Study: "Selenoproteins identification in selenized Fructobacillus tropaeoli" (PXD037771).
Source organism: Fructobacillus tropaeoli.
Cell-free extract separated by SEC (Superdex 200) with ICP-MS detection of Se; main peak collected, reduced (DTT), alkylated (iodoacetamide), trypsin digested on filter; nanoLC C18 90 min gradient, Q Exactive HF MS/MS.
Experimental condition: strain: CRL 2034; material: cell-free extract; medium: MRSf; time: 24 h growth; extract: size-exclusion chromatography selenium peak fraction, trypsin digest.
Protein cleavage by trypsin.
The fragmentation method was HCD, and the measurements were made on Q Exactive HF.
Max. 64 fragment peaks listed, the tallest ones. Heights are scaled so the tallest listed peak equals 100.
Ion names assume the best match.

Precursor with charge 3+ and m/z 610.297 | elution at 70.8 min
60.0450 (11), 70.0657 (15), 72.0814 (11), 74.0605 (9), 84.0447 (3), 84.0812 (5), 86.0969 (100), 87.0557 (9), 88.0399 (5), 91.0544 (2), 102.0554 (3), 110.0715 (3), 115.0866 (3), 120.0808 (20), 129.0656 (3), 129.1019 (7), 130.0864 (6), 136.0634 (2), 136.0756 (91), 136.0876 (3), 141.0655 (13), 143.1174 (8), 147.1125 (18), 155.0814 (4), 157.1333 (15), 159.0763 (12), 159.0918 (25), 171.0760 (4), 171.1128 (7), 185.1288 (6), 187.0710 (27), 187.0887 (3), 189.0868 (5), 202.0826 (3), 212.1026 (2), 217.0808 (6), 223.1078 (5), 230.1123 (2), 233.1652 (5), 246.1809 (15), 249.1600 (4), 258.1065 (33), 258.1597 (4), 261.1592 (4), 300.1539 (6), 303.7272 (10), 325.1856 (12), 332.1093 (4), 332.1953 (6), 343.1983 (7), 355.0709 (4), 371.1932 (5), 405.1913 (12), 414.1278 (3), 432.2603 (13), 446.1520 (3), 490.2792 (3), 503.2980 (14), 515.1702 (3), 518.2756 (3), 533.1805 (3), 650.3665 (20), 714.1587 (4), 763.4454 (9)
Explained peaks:
147.11: y(1) +K
74.06: y(1) 2+
246.18: y(2) +V
432.26: y(3) +W
503.30: y(4) +A
650.37: y(5) +F
763.45: y(6) +L
187.07: b(2) +AD
258.11: b(3) +A
371.19: b(4) +I
129.10: y(1)-H2O
130.09: y(1)-NH3
159.08: a(2)
230.11: a(3)
343.20: a(4)
157.13: internal-AI-CO
185.13: internal-AI
189.09: internal-TD-CO
202.08: internal-NS
217.08: internal-TD
233.17: internal-LF-CO
261.16: internal-LF
300.15: internal-DAI
332.11: internal-TDD
332.20: internal-LFA
405.19: internal-FAW
446.15: internal-TDDN
518.28: internal-LFAW
60.05: immonium S
72.08: immonium V
84.08: immonium K-NH3
86.10: immonium L/I
87.06: immonium N
88.04: immonium D
120.08: immonium F
136.08: immonium Y
159.09: immonium W
Peptide matches:
  ADAITDDNSYLFAWVK - very high
Chemical formula: C84H121N19O27; Calculated monoisotopic mass: 1827.8679 Da; Cleavages seen: 9 of 15; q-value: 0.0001